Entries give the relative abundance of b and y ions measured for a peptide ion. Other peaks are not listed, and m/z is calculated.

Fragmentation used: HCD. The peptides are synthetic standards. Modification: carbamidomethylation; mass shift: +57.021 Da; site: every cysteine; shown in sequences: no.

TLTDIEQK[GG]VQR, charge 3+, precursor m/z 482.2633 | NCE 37
1. productMz: 175.119; abundance: 60; ion: y1
2. productMz: 215.139; abundance: 60; ion: b2
3. productMz: 303.178; abundance: 78; ion: y2
4. productMz: 316.187; abundance: 4; ion: b3
5. productMz: 322.696; abundance: 2; ion: y4++
6. productMz: 386.725; abundance: 3; ion: y5++
7. productMz: 402.246; abundance: 100; ion: y3
8. productMz: 431.214; abundance: 11; ion: b4
9. productMz: 507.788; abundance: 4; ion: y7++
10. productMz: 544.298; abundance: 2; ion: b5
11. productMz: 565.302; abundance: 2; ion: y8++
12. productMz: 615.826; abundance: 2; ion: y9++
13. productMz: 644.384; abundance: 69; ion: y4
14. productMz: 672.367; abundance: 1; ion: y10++
15. productMz: 772.442; abundance: 83; ion: y5
16. productMz: 901.485; abundance: 99; ion: y6
17. productMz: 1014.569; abundance: 22; ion: y7
18. productMz: 1129.596; abundance: 9; ion: y8
19. productMz: 1230.644; abundance: 1; ion: y9

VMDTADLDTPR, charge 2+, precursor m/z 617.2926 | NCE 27
1. productMz: 175.119; abundance: 3; ion: y1
2. productMz: 231.116; abundance: 24; ion: b2
3. productMz: 272.172; abundance: 9; ion: y2
4. productMz: 346.143; abundance: 10; ion: b3
5. productMz: 373.219; abundance: 10; ion: y3
6. productMz: 447.191; abundance: 7; ion: b4
7. productMz: 488.246; abundance: 12; ion: y4
8. productMz: 518.228; abundance: 3; ion: b5
9. productMz: 567.758; abundance: 6; ion: y10++
10. productMz: 601.330; abundance: 14; ion: y5
11. productMz: 633.255; abundance: 2; ion: b6
12. productMz: 716.357; abundance: 32; ion: y6
13. productMz: 746.339; abundance: 2; ion: b7
14. productMz: 787.394; abundance: 25; ion: y7
15. productMz: 888.442; abundance: 27; ion: y8
16. productMz: 1003.469; abundance: 100; ion: y9
17. productMz: 1134.510; abundance: 16; ion: y10

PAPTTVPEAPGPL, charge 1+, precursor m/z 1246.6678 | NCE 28
1. productMz: 229.155; abundance: 10; ion: y2
2. productMz: 286.176; abundance: 8; ion: y3
3. productMz: 367.198; abundance: 10; ion: b4
4. productMz: 383.229; abundance: 84; ion: y4
5. productMz: 454.266; abundance: 24; ion: y5
6. productMz: 468.245; abundance: 9; ion: b5
7. productMz: 567.314; abundance: 43; ion: b6
8. productMz: 680.361; abundance: 100; ion: y7
9. productMz: 793.409; abundance: 7; ion: b8
10. productMz: 864.446; abundance: 31; ion: b9
11. productMz: 1078.578; abundance: 8; ion: y11

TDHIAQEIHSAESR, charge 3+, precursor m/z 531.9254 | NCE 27
1. productMz: 217.082; abundance: 9; ion: b2
2. productMz: 262.151; abundance: 32; ion: y2
3. productMz: 343.664; abundance: 45; ion: y6++
4. productMz: 354.141; abundance: 55; ion: b3
5. productMz: 391.194; abundance: 9; ion: y3
6. productMz: 398.185; abundance: 5; ion: b7++
7. productMz: 400.206; abundance: 32; ion: y7++
8. productMz: 462.231; abundance: 14; ion: y4
9. productMz: 464.728; abundance: 9; ion: y8++
10. productMz: 467.225; abundance: 23; ion: b4
11. productMz: 523.257; abundance: 27; ion: b9++
12. productMz: 528.757; abundance: 14; ion: y9++
13. productMz: 538.262; abundance: 14; ion: b5
14. productMz: 549.263; abundance: 68; ion: y5
15. productMz: 564.276; abundance: 100; ion: y10++
16. productMz: 566.773; abundance: 5; ion: b10++
17. productMz: 620.818; abundance: 68; ion: y11++
18. productMz: 666.321; abundance: 9; ion: b6
19. productMz: 666.813; abundance: 14; ion: b12++
20. productMz: 686.322; abundance: 59; ion: y6
21. productMz: 689.347; abundance: 27; ion: y12++
22. productMz: 795.363; abundance: 32; ion: b7
23. productMz: 799.406; abundance: 5; ion: y7
24. productMz: 908.447; abundance: 18; ion: b8
25. productMz: 928.448; abundance: 5; ion: y8

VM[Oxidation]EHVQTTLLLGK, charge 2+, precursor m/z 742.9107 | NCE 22
1. productMz: 204.134; abundance: 85; ion: y2
2. productMz: 247.111; abundance: 18; ion: b2
3. productMz: 317.218; abundance: 66; ion: y3
4. productMz: 376.154; abundance: 20; ion: b3
5. productMz: 430.302; abundance: 22; ion: y4
6. productMz: 513.213; abundance: 24; ion: b4
7. productMz: 528.263; abundance: 23; ion: b9++
8. productMz: 555.338; abundance: 21; ion: y10++
9. productMz: 584.805; abundance: 47; ion: b10++
10. productMz: 612.281; abundance: 75; ion: b5
11. productMz: 619.859; abundance: 51; ion: y11++
12. productMz: 693.376; abundance: 47; ion: y12++
13. productMz: 873.540; abundance: 87; ion: y8
14. productMz: 972.609; abundance: 57; ion: y9
15. productMz: 1055.519; abundance: 47; ion: b9
16. productMz: 1109.668; abundance: 44; ion: y10
17. productMz: 1168.603; abundance: 69; ion: b10
18. productMz: 1238.710; abundance: 50; ion: y11
19. productMz: 1281.687; abundance: 100; ion: b11
20. productMz: 1338.709; abundance: 19; ion: b12

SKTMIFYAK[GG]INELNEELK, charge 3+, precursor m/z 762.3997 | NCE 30
1. productMz: 147.113; abundance: 29; ion: y1
2. productMz: 216.134; abundance: 57; ion: b2
3. productMz: 260.197; abundance: 25; ion: y2
4. productMz: 281.157; abundance: 4; ion: b5++
5. productMz: 317.182; abundance: 15; ion: b3
6. productMz: 389.239; abundance: 13; ion: y3
7. productMz: 448.222; abundance: 34; ion: b4
8. productMz: 518.282; abundance: 11; ion: y4
9. productMz: 561.307; abundance: 29; ion: b5
10. productMz: 632.325; abundance: 31; ion: y5
11. productMz: 649.352; abundance: 6; ion: b10++
12. productMz: 672.362; abundance: 22; ion: y10++
13. productMz: 706.374; abundance: 7; ion: b11++
14. productMz: 707.880; abundance: 13; ion: y11++
15. productMz: 708.375; abundance: 27; ion: b6
16. productMz: 745.409; abundance: 41; ion: y6
17. productMz: 789.412; abundance: 13; ion: y12++
18. productMz: 862.946; abundance: 28; ion: y13++
19. productMz: 871.438; abundance: 17; ion: b7
20. productMz: 874.452; abundance: 36; ion: y7
21. productMz: 919.488; abundance: 8; ion: y14++
22. productMz: 942.475; abundance: 18; ion: b8
23. productMz: 988.495; abundance: 100; ion: y8
24. productMz: 1035.532; abundance: 10; ion: y16++
25. productMz: 1099.580; abundance: 25; ion: y17++
26. productMz: 1101.579; abundance: 48; ion: y9
27. productMz: 1184.613; abundance: 11; ion: b9
28. productMz: 1343.717; abundance: 11; ion: y10
29. productMz: 1414.754; abundance: 10; ion: y11

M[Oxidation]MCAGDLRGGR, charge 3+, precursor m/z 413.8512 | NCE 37
1. productMz: 175.119; abundance: 11; ion: y1
2. productMz: 223.135; abundance: 2; ion: y4++
3. productMz: 232.140; abundance: 2; ion: y2
4. productMz: 279.083; abundance: 3; ion: b2
5. productMz: 279.677; abundance: 100; ion: y5++
6. productMz: 289.162; abundance: 16; ion: y3
7. productMz: 337.191; abundance: 2; ion: y6++
8. productMz: 365.701; abundance: 6; ion: y7++
9. productMz: 401.220; abundance: 14; ion: y8++
10. productMz: 481.235; abundance: 24; ion: y9++
11. productMz: 558.347; abundance: 2; ion: y5
12. productMz: 730.395; abundance: 1; ion: y7

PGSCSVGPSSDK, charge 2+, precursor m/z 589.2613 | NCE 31
1. productMz: 147.113; abundance: 22; ion: y1
2. productMz: 155.081; abundance: 38; ion: b2
3. productMz: 242.114; abundance: 27; ion: b3
4. productMz: 262.140; abundance: 15; ion: y2
5. productMz: 349.172; abundance: 15; ion: y3
6. productMz: 402.144; abundance: 18; ion: b4
7. productMz: 436.204; abundance: 6; ion: y4
8. productMz: 468.708; abundance: 2; ion: y9++
9. productMz: 489.176; abundance: 11; ion: b5
10. productMz: 512.224; abundance: 2; ion: y10++
11. productMz: 533.257; abundance: 29; ion: y5
12. productMz: 588.245; abundance: 14; ion: b6
13. productMz: 590.278; abundance: 100; ion: y6
14. productMz: 645.266; abundance: 8; ion: b7
15. productMz: 689.346; abundance: 28; ion: y7
16. productMz: 776.378; abundance: 38; ion: y8
17. productMz: 829.351; abundance: 4; ion: b9
18. productMz: 916.383; abundance: 2; ion: b10
19. productMz: 936.409; abundance: 25; ion: y9
20. productMz: 1023.441; abundance: 41; ion: y10
21. productMz: 1031.410; abundance: 15; ion: b11
22. productMz: 1080.463; abundance: 77; ion: y11

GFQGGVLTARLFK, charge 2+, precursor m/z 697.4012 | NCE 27
1. productMz: 147.113; abundance: 22; ion: y1
2. productMz: 205.097; abundance: 27; ion: b2
3. productMz: 294.181; abundance: 18; ion: y2
4. productMz: 333.156; abundance: 20; ion: b3
5. productMz: 390.177; abundance: 12; ion: b4
6. productMz: 407.265; abundance: 8; ion: y3
7. productMz: 424.771; abundance: 1; ion: y7++
8. productMz: 447.199; abundance: 10; ion: b5
9. productMz: 494.272; abundance: 4; ion: b10++
10. productMz: 502.816; abundance: 4; ion: y9++
11. productMz: 531.327; abundance: 18; ion: y10++
12. productMz: 546.267; abundance: 17; ion: b6
13. productMz: 550.814; abundance: 3; ion: b11++
14. productMz: 563.366; abundance: 9; ion: y4
15. productMz: 595.356; abundance: 94; ion: y11++
16. productMz: 624.348; abundance: 7; ion: b12++
17. productMz: 634.404; abundance: 21; ion: y5
18. productMz: 659.351; abundance: 7; ion: b7
19. productMz: 668.890; abundance: 12; ion: y12++
20. productMz: 735.451; abundance: 53; ion: y6
21. productMz: 760.399; abundance: 2; ion: b8
22. productMz: 848.535; abundance: 91; ion: y7
23. productMz: 947.604; abundance: 17; ion: y8
24. productMz: 987.537; abundance: 9; ion: b10
25. productMz: 1004.625; abundance: 31; ion: y9
26. productMz: 1061.647; abundance: 100; ion: y10
27. productMz: 1100.621; abundance: 13; ion: b11
28. productMz: 1189.705; abundance: 12; ion: y11
29. productMz: 1247.690; abundance: 18; ion: b12

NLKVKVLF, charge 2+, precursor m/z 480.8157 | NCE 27
1. productMz: 166.086; abundance: 83; ion: y1
2. productMz: 228.134; abundance: 33; ion: b2
3. productMz: 279.170; abundance: 42; ion: y2
4. productMz: 341.734; abundance: 3; ion: b6++
5. productMz: 356.229; abundance: 3; ion: b3
6. productMz: 367.252; abundance: 22; ion: y6++
7. productMz: 398.276; abundance: 47; ion: b7++
8. productMz: 423.794; abundance: 25; ion: y7++
9. productMz: 455.298; abundance: 11; ion: b4
10. productMz: 506.334; abundance: 14; ion: y4
11. productMz: 583.393; abundance: 11; ion: b5
12. productMz: 605.402; abundance: 47; ion: y5
13. productMz: 682.461; abundance: 39; ion: b6
14. productMz: 733.497; abundance: 100; ion: y6
15. productMz: 795.545; abundance: 22; ion: b7
16. productMz: 846.581; abundance: 6; ion: y7

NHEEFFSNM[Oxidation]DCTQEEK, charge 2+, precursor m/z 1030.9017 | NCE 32
1. productMz: 147.113; abundance: 9; ion: y1
2. productMz: 252.109; abundance: 100; ion: b2
3. productMz: 276.155; abundance: 12; ion: y2
4. productMz: 381.152; abundance: 44; ion: b3
5. productMz: 405.198; abundance: 9; ion: y3
6. productMz: 510.194; abundance: 39; ion: b4
7. productMz: 533.257; abundance: 8; ion: y4
8. productMz: 634.304; abundance: 11; ion: y5
9. productMz: 657.263; abundance: 28; ion: b5
10. productMz: 794.335; abundance: 20; ion: y6
11. productMz: 804.331; abundance: 18; ion: b6
12. productMz: 891.363; abundance: 7; ion: b7
13. productMz: 893.328; abundance: 2; ion: b14++
14. productMz: 909.362; abundance: 11; ion: y7
15. productMz: 973.880; abundance: 8; ion: y15++
16. productMz: 1056.397; abundance: 4; ion: y8
17. productMz: 1152.442; abundance: 2; ion: b9
18. productMz: 1170.440; abundance: 7; ion: y9
19. productMz: 1257.472; abundance: 18; ion: y10
20. productMz: 1267.468; abundance: 3; ion: b10
21. productMz: 1404.541; abundance: 12; ion: y11
22. productMz: 1427.499; abundance: 1; ion: b11
23. productMz: 1551.609; abundance: 7; ion: y12
24. productMz: 1656.605; abundance: 2; ion: b13
25. productMz: 1680.652; abundance: 7; ion: y13
26. productMz: 1809.694; abundance: 5; ion: y14

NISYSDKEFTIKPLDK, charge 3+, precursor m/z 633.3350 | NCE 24
1. productMz: 147.113; abundance: 3; ion: y1
2. productMz: 228.134; abundance: 22; ion: b2
3. productMz: 315.166; abundance: 3; ion: b3
4. productMz: 472.277; abundance: 6; ion: y4
5. productMz: 481.289; abundance: 3; ion: y8++
6. productMz: 600.372; abundance: 3; ion: y5
7. productMz: 609.858; abundance: 3; ion: y10++
8. productMz: 667.372; abundance: 2; ion: y11++
9. productMz: 710.888; abundance: 8; ion: y12++
10. productMz: 713.456; abundance: 2; ion: y6
11. productMz: 792.419; abundance: 12; ion: y13++
12. productMz: 814.503; abundance: 2; ion: y7
13. productMz: 835.935; abundance: 100; ion: y14++
14. productMz: 876.446; abundance: 4; ion: b15++
15. productMz: 937.426; abundance: 2; ion: b8
16. productMz: 961.572; abundance: 1; ion: y8

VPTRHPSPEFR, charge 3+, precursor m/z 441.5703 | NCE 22
1. productMz: 197.128; abundance: 3; ion: b2
2. productMz: 274.645; abundance: 10; ion: y4++
3. productMz: 296.172; abundance: 7; ion: b5++
4. productMz: 322.187; abundance: 15; ion: y2
5. productMz: 344.698; abundance: 3; ion: b6++
6. productMz: 366.687; abundance: 70; ion: y6++
7. productMz: 388.214; abundance: 45; ion: b7++
8. productMz: 435.217; abundance: 3; ion: y7++
9. productMz: 454.277; abundance: 3; ion: b4
10. productMz: 501.262; abundance: 14; ion: b9++
11. productMz: 513.267; abundance: 1; ion: y8++
12. productMz: 548.283; abundance: 60; ion: y4
13. productMz: 563.791; abundance: 32; ion: y9++
14. productMz: 591.336; abundance: 47; ion: b5
15. productMz: 612.318; abundance: 100; ion: y10++
16. productMz: 635.315; abundance: 7; ion: y5
17. productMz: 732.367; abundance: 5; ion: y6

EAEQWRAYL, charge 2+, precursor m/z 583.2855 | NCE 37
1. productMz: 132.102; abundance: 33; ion: y1
2. productMz: 201.087; abundance: 30; ion: b2
3. productMz: 295.165; abundance: 19; ion: y2
4. productMz: 522.303; abundance: 47; ion: y4
5. productMz: 708.383; abundance: 100; ion: y5
6. productMz: 800.369; abundance: 23; ion: b6
7. productMz: 836.441; abundance: 48; ion: y6
8. productMz: 871.406; abundance: 10; ion: b7
9. productMz: 965.484; abundance: 45; ion: y7
10. productMz: 1036.521; abundance: 12; ion: y8